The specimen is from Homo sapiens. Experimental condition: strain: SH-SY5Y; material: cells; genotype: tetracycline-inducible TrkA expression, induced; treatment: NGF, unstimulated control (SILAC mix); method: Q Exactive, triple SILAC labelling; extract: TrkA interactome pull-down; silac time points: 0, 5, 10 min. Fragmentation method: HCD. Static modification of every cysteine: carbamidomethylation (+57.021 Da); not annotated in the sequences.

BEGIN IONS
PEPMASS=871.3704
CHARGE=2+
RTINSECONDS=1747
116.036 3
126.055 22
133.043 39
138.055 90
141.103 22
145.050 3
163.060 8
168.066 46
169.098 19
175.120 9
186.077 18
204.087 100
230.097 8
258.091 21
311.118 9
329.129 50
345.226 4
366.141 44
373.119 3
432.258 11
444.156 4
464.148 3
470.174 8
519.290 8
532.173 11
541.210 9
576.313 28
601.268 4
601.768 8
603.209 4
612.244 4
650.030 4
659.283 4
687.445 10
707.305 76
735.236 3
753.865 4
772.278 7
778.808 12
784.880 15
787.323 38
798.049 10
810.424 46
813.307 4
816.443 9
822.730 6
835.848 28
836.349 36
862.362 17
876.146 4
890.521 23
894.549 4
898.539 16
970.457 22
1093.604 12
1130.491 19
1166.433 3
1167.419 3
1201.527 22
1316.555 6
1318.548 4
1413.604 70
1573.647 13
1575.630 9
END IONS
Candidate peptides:
* APCPDACCPHGSSGLR, 99%
PTMs: only the fixed ones
Chemical formula: C68H108N24O24S3
Precursor error: +7.6 ppm
Explained intensity: 57%
Protein: High affinity nerve growth factor receptor (NTRK1, P04629)
Residues: 34-49
Measured neutral mass: 1740.726 Da
Stretches of unproven order: P9-H10, G14-L15
Peak identities: y_1 at 175.120 | y_3 at 345.226 | y_4 at 432.258 | y_5 at 519.290 | y_6 at 576.313 | y_8 at 810.424 | y_9 at 970.457 | y_10 at 1130.491 | y_11 at 1201.527 | y_11^2 at 601.268 | y_12 at 1316.555 | y_13 at 1413.604 | y_13^2 at 707.305 | y_14 at 1573.647 | y_14^2 at 787.323 | y_15^2 at 835.848 | b_2 at 169.098 | b_3 at 329.129 | b_5 at 541.210 | b_6 at 612.244 | b_7 at 772.278 | b_10 at 1166.433 | y_14-17^2 at 778.808 | b_3-18 at 311.118 | a_2 at 141.103 | precursor-18^2 at 862.362 | int(PC-28) at 230.097 | int(PC) at 258.091 | int(CPD) at 373.119 | int(CPDA) at 444.156 | int(PCPD) at 470.174 | C(cam) immonium at 133.043 | y_15^2+i at 836.349